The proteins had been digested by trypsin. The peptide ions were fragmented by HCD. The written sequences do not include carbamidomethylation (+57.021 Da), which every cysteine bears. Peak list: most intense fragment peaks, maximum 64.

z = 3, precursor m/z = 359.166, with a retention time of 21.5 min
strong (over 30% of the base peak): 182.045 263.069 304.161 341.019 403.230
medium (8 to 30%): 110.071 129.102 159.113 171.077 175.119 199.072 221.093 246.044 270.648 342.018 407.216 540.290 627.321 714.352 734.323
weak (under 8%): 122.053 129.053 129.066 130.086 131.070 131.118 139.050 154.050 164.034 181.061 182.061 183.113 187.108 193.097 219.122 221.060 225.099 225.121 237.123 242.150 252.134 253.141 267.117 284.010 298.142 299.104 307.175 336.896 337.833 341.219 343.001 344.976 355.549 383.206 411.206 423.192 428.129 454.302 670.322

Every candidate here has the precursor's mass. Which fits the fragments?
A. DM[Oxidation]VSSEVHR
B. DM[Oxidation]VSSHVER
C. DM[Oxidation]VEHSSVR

Candidate B: DM[Oxidation]VSSHVER. b and y ion matches: 7 for A, 9 for B and 4 for C.

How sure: almost certain, 99%
Peak identities:
403.230: y3
304.161: y2
263.069: b2
175.119: y1
714.352: y6
627.321: y5
199.072: b2-CH4SO
540.290: y4
407.216: y7++
110.071: immonium H
270.648: y4++
337.833: prec-CH4SO+++
298.142: b3-CH4SO